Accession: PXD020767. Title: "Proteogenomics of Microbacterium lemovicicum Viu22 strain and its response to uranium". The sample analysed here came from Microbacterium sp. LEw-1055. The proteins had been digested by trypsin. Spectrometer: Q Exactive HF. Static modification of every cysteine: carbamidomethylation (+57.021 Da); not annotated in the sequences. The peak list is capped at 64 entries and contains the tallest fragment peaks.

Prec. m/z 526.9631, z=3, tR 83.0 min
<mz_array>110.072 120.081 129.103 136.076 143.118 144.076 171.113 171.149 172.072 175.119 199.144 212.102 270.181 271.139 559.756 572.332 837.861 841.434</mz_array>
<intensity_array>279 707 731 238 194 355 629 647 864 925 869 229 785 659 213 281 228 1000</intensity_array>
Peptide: NGVAVVVVPGDIFHR
ID confidence: 90%
Competing matches: none
Mods: none; Calculated monoisotopic mass: 1577.8678 Da; Mass error: -0.2 ppm; Matched intensity: 83%; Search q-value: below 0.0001; Neutral mass: 1577.867 Da; Order taken from the database: N1-G2, A4-V8, P9-D11, I12-H14
Fragment assignments:
y7: 841.434
y1: 175.119
VV internal: 199.144
b2: 172.072
VAV internal: 270.181
Imm-F: 120.081
b3: 271.139
VV-CO internal: 171.149
VA internal: 171.113
a2: 144.076
y4: 572.332
Imm-H: 110.072
VA-CO internal: 143.118